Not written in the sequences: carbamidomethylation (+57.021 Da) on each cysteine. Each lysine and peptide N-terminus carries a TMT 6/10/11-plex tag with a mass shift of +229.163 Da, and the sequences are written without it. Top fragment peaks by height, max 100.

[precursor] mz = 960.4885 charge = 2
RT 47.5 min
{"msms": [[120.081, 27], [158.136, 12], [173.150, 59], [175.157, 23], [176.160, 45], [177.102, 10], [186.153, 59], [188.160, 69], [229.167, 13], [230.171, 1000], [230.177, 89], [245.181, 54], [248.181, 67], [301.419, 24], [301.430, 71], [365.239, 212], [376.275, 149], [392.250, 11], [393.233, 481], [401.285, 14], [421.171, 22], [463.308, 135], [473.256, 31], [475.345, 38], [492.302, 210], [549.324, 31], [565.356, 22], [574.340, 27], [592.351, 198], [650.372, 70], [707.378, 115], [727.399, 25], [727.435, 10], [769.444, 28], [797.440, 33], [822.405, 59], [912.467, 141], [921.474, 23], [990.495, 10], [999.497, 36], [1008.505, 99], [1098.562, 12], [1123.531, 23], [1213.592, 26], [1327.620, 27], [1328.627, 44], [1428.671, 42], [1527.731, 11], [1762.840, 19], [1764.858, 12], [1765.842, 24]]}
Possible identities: {"YVTGFDSVDDESK": "99%"}
Modified residues: only the fixed ones | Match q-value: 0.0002 | Organism: Mus musculus | Neutral mass: 1918.962 Da
Labelled peaks: 376.275 = y1 | 463.308 = y2 | 592.351 = y3 | 707.378 = y4 | 822.405 = y5 | 921.474 = y6 | 1008.505 = y7 | 1123.531 = y8 | 1327.620 = y10 | 1428.671 = y11 | 1527.731 = y12 | 393.233 = b1 | 492.302 = b2 | 650.372 = b4 | 797.440 = b5 | 912.467 = b6 | 999.497 = b7 | 1098.562 = b8 | 1213.592 = b9 | 1328.627 = b10 | 574.340 = y3-18 | 990.495 = y7-18 | 365.239 = a1 | 565.356 = a3 | 769.444 = a5 | 421.171 = internal TGFD | 120.081 = imm(F) | 230.171 = whole tag

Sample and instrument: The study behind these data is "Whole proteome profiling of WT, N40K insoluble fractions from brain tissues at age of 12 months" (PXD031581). The specimen is from Mus musculus. Experimental condition: run type: fraction series; material: hippocampus; time: 12 months of age; extract: RIPA-insoluble fraction (8 M urea, 2% SDS); tmt mix: wild type and N40K transgenic; fraction: 36. Proteolysis was carried out with trypsin. Acquisition: HCD on Q Exactive HF.